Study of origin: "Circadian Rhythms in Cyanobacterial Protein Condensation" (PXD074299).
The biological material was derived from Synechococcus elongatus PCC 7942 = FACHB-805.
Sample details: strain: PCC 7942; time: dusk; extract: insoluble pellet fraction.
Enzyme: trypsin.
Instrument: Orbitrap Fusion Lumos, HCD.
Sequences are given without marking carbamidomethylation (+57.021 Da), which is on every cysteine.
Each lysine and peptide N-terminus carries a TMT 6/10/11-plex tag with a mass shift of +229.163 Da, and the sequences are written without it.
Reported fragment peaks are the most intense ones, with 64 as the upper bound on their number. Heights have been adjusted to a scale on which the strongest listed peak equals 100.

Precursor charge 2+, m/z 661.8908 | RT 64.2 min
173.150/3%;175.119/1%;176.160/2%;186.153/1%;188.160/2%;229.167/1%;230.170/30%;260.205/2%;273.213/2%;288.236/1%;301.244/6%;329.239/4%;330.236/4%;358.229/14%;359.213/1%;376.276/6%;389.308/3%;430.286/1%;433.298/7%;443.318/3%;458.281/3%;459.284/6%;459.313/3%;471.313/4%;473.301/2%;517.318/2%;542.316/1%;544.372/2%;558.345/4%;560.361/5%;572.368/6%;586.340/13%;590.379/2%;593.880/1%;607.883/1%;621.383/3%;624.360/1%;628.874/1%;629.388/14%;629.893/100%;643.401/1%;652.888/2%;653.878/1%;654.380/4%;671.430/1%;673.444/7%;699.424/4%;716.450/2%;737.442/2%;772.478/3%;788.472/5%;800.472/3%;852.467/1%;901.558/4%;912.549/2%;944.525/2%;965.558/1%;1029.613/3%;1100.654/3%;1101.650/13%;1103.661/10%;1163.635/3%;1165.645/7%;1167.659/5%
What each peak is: 376.276: y1 +K; 624.360: y3 +TM(ox); 737.442: y4 +L; 852.467: y5 +D; 965.558: y6 +I; 358.229: b1 +Q; 471.313: b2 +I; 586.340: b3 +D; 699.424: b4 +L; 800.472: b5 +T; 459.313: y2-CH4SO; 560.361: y3-CH4SO; 673.444: y4-CH4SO; 788.472: y5-CH4SO; 901.558: y6-CH4SO; 330.236: a1; 443.318: a2; 558.345: a3; 671.430: a4; 772.478: a5; 629.893: prec-CH4SO++; 652.888: prec-H2O++; 230.170: whole tag
Interpretation: QIDLTM(ox)K (firm)
Theoretical neutral mass: 1321.7681 Da; Backbone bonds with an ion: 6 of 6; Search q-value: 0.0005; Protein match: Response regulator NblR (nblR, O68523); Precursor neutral mass: 1321.767 Da